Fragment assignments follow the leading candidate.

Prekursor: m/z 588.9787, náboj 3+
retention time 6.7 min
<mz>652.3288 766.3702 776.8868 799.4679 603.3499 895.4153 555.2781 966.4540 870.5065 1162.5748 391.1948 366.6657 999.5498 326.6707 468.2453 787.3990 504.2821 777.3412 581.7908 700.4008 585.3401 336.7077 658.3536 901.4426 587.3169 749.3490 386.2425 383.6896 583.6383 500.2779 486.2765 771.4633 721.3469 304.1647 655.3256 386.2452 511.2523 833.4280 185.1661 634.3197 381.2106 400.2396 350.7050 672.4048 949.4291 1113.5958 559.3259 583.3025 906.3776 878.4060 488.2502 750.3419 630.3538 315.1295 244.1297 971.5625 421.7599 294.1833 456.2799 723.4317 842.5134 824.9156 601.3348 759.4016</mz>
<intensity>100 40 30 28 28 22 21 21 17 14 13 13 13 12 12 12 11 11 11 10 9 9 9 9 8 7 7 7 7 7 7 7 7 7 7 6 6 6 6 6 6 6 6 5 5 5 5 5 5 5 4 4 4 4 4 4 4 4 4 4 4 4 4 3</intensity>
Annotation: 294.1833 (y2 +FK); 381.2106 (y3 +S); 468.2453 (y4 +S); 555.2781 (y5 +S); 652.3288 (y6 +P); 326.6707 (y6++); 766.3702 (y7 +N); 383.6896 (y7++); 895.4153 (y8 +E); 966.4540 (y9 +A); 1162.5748 (y11 +PV); 581.7908 (y11++); 655.3256 (y12++ +F); 776.8868 (y14++ +DK); 833.4280 (y15++ +I); 456.2799 (b4); 603.3499 (b5 +F); 700.4008 (b6 +P); 350.7050 (b6++); 799.4679 (b7 +V); 400.2396 (b7++); 870.5065 (b8 +A); 999.5498 (b9 +E); 500.2779 (b9++); 1113.5958 (b10 +N); 634.3197 (y6-H2O); 749.3490 (y7-NH3); 949.4291 (y9-NH3); 824.9156 (y15-NH3++); 585.3401 (b5-H2O); 185.1661 (a2); 672.4048 (a6); 842.5134 (a8); 971.5625 (a9); 583.3025 (prec-NH3+++); 244.1297 (int(DK)); 315.1295 (int(AEN)); 391.1948 (int(DKF)); 488.2502 (int(DKFP)); 504.2821 (int(IDKF)); 511.2523 (int(PVAEN)); 583.6383 (prec-NH3+++ M+1)
Assignment: VIDKFPVAENPSSSFK (high)
Formula: C81H125N19O25; Theoretical neutral mass: 1763.9094 Da; Precursor error: +2.8 ppm; Explained intensity: 78%; Bonds covered: 13 of 15; Protein: Beta-xylanase (Cthe_0912, A3DDW7); Protein's organism: Acetivibrio thermocellus; Observed mass: 1763.914 Da; Residues the ladder does not order: D3-K4, F15-K16

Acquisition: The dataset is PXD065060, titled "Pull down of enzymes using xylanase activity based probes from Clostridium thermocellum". The specimen is from Acetivibrio thermocellus DSM 2360. The sample: strain: DSM 2360; material: secretome; medium: MTC medium with cellobiose. The peptides result from digestion with trypsin. The instrument used was timsTOF HT.